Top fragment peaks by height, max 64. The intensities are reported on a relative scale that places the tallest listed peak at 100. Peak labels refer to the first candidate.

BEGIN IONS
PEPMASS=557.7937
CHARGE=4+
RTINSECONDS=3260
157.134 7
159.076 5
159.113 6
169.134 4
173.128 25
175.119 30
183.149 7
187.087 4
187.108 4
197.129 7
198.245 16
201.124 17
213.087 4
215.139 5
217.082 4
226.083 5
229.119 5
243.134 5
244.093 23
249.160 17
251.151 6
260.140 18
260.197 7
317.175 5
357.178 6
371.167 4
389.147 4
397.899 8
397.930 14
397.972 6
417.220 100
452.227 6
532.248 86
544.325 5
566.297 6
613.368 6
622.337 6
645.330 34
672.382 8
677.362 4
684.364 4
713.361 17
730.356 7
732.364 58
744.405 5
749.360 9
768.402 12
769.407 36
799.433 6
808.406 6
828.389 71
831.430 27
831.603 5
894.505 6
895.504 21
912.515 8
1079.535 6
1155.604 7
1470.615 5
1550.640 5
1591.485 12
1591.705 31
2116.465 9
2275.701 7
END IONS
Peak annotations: 175.119: y1 +R | 417.220: y4 +GAN | 532.248: y5 +D | 645.330: y6 +L | 732.364: y7 +S | 831.430: y8 +V | 799.433: b6 | 912.515: b7 +I | 1155.604: b9 +NE | 894.505: b7-H2O | 159.113: internal VS-CO | 173.128: internal SL-CO | 187.108: internal VS | 201.124: internal SL | 215.139: internal LE-CO | 229.119: internal DI | 243.134: internal LE | 244.093: internal QD | 357.178: internal QDI
Best match: (+57.02)-KKLEQDINELEVSLDGANR (0.50); alternatively KK(+57.02)LEQDINELEVSLDGANR (0.10); alternatively K(+57.02)KLEQDINELEVSLDGANR (0.05)

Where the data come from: This sample is of Schistosoma mansoni origin. Experimental condition: material: esophageal fragment; time: adult, 45 days after mouse infection. The peptides result from digestion with trypsin.